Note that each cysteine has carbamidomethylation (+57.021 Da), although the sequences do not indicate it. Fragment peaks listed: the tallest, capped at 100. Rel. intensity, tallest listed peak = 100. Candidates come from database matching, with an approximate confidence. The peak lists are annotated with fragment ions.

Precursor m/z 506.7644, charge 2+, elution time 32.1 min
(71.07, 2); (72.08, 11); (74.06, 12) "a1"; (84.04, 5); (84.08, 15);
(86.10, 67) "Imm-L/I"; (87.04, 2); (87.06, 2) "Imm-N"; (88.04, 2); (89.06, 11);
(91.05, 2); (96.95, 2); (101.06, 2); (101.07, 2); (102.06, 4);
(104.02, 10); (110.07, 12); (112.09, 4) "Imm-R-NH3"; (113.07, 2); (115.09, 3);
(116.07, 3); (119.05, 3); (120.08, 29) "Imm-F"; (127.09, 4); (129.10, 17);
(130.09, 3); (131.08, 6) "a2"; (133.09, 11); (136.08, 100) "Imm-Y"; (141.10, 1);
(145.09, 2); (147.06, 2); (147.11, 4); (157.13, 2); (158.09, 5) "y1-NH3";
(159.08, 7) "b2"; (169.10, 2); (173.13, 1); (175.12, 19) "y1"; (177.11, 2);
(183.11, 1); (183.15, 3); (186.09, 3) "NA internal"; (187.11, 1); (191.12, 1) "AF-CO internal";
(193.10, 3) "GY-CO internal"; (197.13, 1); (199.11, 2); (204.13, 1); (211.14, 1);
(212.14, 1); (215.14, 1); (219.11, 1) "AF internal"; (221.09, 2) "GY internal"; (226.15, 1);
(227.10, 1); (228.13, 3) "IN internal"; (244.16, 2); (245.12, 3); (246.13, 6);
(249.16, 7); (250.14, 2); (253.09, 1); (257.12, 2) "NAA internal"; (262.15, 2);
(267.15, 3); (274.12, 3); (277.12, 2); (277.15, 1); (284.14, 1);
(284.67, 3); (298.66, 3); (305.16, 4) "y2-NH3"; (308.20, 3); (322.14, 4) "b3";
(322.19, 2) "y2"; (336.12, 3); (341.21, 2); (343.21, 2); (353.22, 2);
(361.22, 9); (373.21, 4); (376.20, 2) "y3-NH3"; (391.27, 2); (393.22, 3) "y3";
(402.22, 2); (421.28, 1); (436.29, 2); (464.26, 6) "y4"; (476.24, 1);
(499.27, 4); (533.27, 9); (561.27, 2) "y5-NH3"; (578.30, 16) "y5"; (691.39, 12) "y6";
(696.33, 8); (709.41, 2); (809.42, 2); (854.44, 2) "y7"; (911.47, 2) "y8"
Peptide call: TGYINAAFR (prob. 99%)
Precursor error: +0.5 ppm | Bond coverage: 8 of 8 | Residues whose order the peaks leave open: none

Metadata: The peptides result from digestion with trypsin. Fragmented by HCD.